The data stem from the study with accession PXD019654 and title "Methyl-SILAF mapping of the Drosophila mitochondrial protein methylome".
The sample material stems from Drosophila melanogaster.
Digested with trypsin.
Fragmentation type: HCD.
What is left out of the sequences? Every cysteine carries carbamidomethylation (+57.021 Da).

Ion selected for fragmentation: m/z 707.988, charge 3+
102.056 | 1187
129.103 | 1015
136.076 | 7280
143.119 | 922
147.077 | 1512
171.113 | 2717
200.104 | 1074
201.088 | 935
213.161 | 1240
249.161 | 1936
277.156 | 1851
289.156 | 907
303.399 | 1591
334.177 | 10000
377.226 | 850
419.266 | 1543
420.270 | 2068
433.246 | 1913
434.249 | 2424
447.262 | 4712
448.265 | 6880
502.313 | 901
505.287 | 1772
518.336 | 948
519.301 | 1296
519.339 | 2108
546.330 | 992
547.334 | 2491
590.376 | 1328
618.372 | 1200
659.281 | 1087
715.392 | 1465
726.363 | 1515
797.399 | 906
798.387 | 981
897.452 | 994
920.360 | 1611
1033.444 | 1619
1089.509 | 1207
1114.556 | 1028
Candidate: [Gln->pyro-Glu]-QRFEDCTLYEAPDHMVK
How sure: strong, 90%
Other contenders: n/a
Intensity explained: 23%; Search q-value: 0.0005; Precursor neutral mass: 2120.942 Da; Residues whose order the peaks leave open: Q1-D5, C6-T7, Y9-E10, P12-H14, M15-K17
What each peak is: immonium E = 102.056; y1-H2O = 129.103; immonium Y = 136.076; y3 = 377.226; b5 = 659.281; y6 = 726.363; y7 = 797.399; b7 = 920.360; b8 = 1033.444; y9 = 1089.509